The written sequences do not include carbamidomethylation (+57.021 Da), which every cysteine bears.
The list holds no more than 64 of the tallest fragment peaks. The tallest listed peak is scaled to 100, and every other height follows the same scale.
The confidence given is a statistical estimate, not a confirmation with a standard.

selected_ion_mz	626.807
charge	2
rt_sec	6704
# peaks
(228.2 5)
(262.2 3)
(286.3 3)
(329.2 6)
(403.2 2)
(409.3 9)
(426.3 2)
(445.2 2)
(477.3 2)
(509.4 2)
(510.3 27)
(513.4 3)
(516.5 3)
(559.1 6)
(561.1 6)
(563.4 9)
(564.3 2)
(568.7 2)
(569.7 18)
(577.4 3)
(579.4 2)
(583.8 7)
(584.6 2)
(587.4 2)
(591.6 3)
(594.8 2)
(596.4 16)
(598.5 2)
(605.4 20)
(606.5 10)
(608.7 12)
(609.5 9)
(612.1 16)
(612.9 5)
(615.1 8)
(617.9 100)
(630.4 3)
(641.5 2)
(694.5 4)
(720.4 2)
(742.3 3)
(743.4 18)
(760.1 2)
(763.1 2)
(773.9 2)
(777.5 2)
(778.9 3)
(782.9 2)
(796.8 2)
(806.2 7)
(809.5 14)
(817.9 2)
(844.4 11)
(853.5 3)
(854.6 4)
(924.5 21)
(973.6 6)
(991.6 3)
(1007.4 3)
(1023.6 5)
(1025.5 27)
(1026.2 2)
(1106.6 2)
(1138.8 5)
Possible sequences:
#1 [Carbamyl]-ALTDDALTFDK [very likely, 85%]
Calculated mass: 1251.5983 Da
Explained intensity: 66%
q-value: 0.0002
Source protein: Chaperone protein HtpG (htpG, P46208)
Position in protein: 47-57
Residues the ladder does not order: none
Peak annotations: 262.2 is y2, 409.3 is y3, 510.3 is y4, 694.5 is y6, 809.5 is y7, 924.5 is y8, 1025.5 is y9, 513.4 is y9++, 1138.8 is y10, 569.7 is y10++, 228.2 is b2, 329.2 is b3, 559.1 is b5, 630.4 is b6, 743.4 is b7, 844.4 is b8, 991.6 is b9, 1106.6 is b10, 605.4 is y5-H2O, 426.3 is b4-H2O, 973.6 is b9-H2O, 617.9 is p-H2O++, 606.5 is y5-H2O 13C

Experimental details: The sample analysed here came from Bacillus subtilis subsp. subtilis str. 168. Recorded for this sample: strain: 168 trp+; material: cells; extract: Lys-C digest; method: LTQ Orbitrap Elite, CID. For these spectra the fragmentation method was CID. MS2 resolution: low (0.5 m/z tolerance).